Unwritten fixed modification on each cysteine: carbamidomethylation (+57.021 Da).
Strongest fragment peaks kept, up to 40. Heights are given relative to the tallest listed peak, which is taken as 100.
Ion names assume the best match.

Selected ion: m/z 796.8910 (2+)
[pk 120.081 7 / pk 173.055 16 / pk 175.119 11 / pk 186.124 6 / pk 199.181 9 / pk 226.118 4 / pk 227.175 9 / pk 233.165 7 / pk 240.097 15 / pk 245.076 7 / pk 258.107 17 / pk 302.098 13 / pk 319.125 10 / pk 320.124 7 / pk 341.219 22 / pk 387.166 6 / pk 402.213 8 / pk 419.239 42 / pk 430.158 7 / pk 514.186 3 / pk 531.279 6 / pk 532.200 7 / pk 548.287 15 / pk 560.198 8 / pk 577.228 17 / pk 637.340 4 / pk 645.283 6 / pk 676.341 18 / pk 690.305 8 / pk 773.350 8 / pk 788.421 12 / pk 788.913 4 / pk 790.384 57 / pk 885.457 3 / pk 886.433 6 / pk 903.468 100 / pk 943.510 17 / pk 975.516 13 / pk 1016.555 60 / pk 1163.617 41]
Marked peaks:
y1 +R 175.119
y3 +PF 419.239
y4 +E 548.287
y5 +Q 676.341
y6 +N 790.384
y7 +L 903.468
y8 +I 1016.555
y9 +F 1163.617
b2 +GD 173.055
b3 +E 302.098
b4 +Q 430.158
b5 +F 577.228
b6 +I 690.305
y3-NH3 402.213
y6-NH3 773.350
y7-H2O 885.457
y7-NH3 886.433
y10-H2O^2 637.340
b5-NH3 560.198
int(IL-CO) 199.181
int(IL) 227.175
int(EQ-H2O) 240.097
int(DE) 245.076
int(EQ) 258.107
int(ILN) 341.219
Imm-F 120.081
Likeliest peptide: GDEQFILNQEPFR, secure, 99%
Chemical formula: C71H105N19O23; Theoretical neutral mass: 1591.7631 Da; Precursor error: +2.7 ppm; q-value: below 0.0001; From protein: 3-isopropylmalate dehydratase small subunit (leuD, A0A9R0U732); Residues: 48-60; Species: Amycolatopsis mediterranei; Measured neutral mass: 1591.767 Da; Order not shown by the fragments: G1-D2, P11-F12

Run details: Sample: Amycolatopsis mediterranei S699. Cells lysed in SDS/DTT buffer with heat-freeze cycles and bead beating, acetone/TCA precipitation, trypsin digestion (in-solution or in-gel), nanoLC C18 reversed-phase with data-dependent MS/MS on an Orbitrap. Conditions of this sample: material: cells. The peptides come from proteins digested with trypsin. Tandem mass spectra were obtained on Q Exactive.